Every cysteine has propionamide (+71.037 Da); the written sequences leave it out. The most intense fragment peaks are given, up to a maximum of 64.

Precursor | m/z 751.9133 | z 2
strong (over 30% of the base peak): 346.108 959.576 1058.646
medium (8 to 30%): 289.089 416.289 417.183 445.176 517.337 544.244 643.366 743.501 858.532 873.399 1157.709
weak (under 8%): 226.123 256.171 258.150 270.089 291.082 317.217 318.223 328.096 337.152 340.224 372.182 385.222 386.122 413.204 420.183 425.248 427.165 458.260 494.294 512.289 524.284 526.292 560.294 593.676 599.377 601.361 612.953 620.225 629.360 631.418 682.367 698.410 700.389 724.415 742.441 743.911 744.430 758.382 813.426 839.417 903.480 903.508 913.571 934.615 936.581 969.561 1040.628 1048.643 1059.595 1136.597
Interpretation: [Acetyl]-MDGVVTDLITVGLK
Confidence: very high
Competing matches: n/a
Elemental formula: C66H115N15O22S | Monoisotopic mass: 1501.8062 Da | Mass error: +3.9 ppm | Matched intensity: 72% | Cleavages seen: 10 of 13 | Protein's organism: Homo sapiens | Observed mass: 1501.812 Da | Stretches of unproven order: M1-D2, G12-K14
Peak labels:
317.217	y3
416.289	y4
517.337	y5
743.501	y7
858.532	y8
959.576	y9
1058.646	y10
1157.709	y11
289.089	b2
346.108	b3
445.176	b4
544.244	b5
873.399	b8
1040.628	y10-H2O
328.096	b3-H2O
427.165	b4-H2O
417.183	a4

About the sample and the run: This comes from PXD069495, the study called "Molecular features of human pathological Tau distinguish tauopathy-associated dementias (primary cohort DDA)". The sample comes from Homo sapiens. Recorded for this sample: material: cerebral cortex; clinical group: chronic traumatic encephalopathy; extract: sarkosyl-insoluble fraction. Proteins were digested with trypsin. Spectra from timsTOF Pro.